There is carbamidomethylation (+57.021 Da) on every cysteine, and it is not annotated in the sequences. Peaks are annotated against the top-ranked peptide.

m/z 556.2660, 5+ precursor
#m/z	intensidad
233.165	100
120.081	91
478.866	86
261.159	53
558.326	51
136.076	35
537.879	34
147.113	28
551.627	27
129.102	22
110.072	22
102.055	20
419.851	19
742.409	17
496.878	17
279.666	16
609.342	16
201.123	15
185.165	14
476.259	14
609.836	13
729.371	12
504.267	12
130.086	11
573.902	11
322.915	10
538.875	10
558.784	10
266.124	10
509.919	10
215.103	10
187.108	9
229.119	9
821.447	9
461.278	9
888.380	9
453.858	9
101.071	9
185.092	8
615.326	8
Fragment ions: 147.113 is y1 +K, 461.278 is y4 +SLN, 558.326 is y5 +P, 279.666 is y5^2, 742.409 is y7 +PS, 504.267 is y9^2 +HQ, 609.342 is y11^2 +PL, 261.159 is b2 +FI, 129.102 is y1-H2O, 130.086 is y1-NH3, 233.165 is a2, 185.092 is internal PS, 187.108 is internal VD-CO, 201.123 is internal SL, 215.103 is internal VD, 266.124 is internal HQ, 476.259 is internal PLHQ, 101.071 is imm. Q, 102.055 is imm. E, 110.072 is imm. H, 120.081 is imm. F
Likeliest peptide: FIVDGWHEM[+15.9949]DAENPLHQPSPSLNK (90%)
PTMs: oxidation on M9; Precursor mass error: +0.8 ppm; Source protein: Hydroxyacyl-coenzyme A dehydrogenase, mitochondrial (HADH, Q16836); Residues: 272-295

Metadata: Derived from Homo sapiens. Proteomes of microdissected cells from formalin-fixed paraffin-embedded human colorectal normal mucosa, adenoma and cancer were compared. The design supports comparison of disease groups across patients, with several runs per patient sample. Sample conditions: material: colorectal tissue, microdissected cells (FFPE); clinical group: adenoma. Digested with trypsin. MS/MS fragmentation: HCD.